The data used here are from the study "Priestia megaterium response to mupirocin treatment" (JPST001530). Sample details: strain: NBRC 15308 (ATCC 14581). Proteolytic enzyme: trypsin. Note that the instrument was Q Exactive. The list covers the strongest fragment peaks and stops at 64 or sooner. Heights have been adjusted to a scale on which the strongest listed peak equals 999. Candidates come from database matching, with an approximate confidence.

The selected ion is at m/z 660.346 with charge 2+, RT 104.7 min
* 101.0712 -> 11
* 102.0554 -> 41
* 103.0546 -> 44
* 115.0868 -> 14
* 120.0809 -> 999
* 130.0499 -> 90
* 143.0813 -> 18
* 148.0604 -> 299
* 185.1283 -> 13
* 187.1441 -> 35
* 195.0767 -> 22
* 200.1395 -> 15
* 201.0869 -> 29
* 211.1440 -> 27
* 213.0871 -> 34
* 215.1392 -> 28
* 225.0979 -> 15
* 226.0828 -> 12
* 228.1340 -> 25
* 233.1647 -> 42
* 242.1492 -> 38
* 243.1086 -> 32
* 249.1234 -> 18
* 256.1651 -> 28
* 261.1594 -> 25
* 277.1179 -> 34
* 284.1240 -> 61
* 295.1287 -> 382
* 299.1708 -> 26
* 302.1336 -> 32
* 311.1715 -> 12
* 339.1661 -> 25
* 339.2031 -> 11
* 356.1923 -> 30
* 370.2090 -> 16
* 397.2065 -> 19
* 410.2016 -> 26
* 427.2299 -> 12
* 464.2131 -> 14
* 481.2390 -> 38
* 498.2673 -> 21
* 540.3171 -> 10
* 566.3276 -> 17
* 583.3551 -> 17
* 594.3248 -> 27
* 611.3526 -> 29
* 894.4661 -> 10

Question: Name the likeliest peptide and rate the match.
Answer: AAIQNIAETLFE - near certain

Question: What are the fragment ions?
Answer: y1 = 148.0604 | y2 = 295.1287 | b2 = 143.0813 | b3 = 256.1651 | b5 = 498.2673 | b6 = 611.3526 | y1-H2O = 130.0499 | y2-H2O = 277.1179 | b5-NH3 = 481.2390 | b6-NH3 = 594.3248 | b9-H2O = 894.4661 | a2 = 115.0868 | a6 = 583.3551 | int(AI) = 185.1283 | int(TL-CO) = 187.1441 | int(NI-CO) = 200.1395 | int(AE) = 201.0869 | int(TL) = 215.1392 | int(NI) = 228.1340 | int(LF-CO) = 233.1647 | int(IQ) = 242.1492 | int(QN) = 243.1086 | int(LF) = 261.1594 | int(AET-H2O) = 284.1240 | int(NIA) = 299.1708 | int(AET) = 302.1336 | int(IQN) = 356.1923 | int(AIQN) = 427.2299 | imm Q = 101.0712 | imm E = 102.0554 | imm F = 120.0809

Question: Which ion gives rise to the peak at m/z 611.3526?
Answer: The ion at m/z 611.3526 is b6, corresponding to the first 6 residues (AAIQNI), charge 1+.

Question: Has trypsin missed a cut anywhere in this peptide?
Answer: There are none.

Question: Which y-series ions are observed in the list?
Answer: y1 and y2.

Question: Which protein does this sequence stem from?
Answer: Sigma-54 interaction domain protein (BG04_4476, A0A0B6APH4), residues 285 to 296.